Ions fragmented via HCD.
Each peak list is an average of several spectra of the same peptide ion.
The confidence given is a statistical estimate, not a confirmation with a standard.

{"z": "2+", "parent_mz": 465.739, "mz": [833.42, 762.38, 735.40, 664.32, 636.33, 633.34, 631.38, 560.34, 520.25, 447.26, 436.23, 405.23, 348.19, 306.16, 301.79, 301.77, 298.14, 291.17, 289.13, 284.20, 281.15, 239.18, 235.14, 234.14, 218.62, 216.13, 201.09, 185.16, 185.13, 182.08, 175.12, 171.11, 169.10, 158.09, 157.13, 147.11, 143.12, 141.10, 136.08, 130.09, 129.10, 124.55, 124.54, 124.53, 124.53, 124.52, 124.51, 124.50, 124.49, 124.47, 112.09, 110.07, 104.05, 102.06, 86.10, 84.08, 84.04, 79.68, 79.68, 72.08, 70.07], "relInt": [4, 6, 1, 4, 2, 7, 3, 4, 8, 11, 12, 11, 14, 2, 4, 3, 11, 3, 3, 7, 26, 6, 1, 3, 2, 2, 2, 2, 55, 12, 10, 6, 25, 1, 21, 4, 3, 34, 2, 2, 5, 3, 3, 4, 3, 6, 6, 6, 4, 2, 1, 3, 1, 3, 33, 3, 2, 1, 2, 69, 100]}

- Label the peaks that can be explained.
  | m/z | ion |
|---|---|
| 175.12 | y(1) +R |
| 306.16 | y(2) +M |
| 405.23 | y(3) +V |
| 520.25 | y(4) +D |
| 633.34 | y(5) +I |
| 762.38 | y(6) +E |
| 833.42 | y(7) +A |
| 169.10 | b(2) +PA |
| 298.14 | b(3) +E |
| 158.09 | y(1)-NH3 |
| 289.13 | y(2)-NH3 |
| 141.10 | a(2) |
| 201.09 | internal AE |
| 70.07 | imm P |
| 72.08 | imm V |
| 84.04 | imm E-H2O |
| 86.10 | imm L/I |
| 102.06 | imm E |
| 104.05 | imm M |
| 112.09 | imm R-NH3 |

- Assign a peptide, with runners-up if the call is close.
  PAEIDVMR
Probability: 0.99

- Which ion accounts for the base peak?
  m/z 70.07 is due to imm P, that is, the immonium ion of proline.

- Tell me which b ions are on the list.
  b2 and b3.

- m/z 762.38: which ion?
  m/z 762.38 is identified as y(6), representing the last 6 residues (EIDVMR), charge 1+.

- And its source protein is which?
  Protein translocase subunit SecF (secF, P0AG93), residues 65 to 72.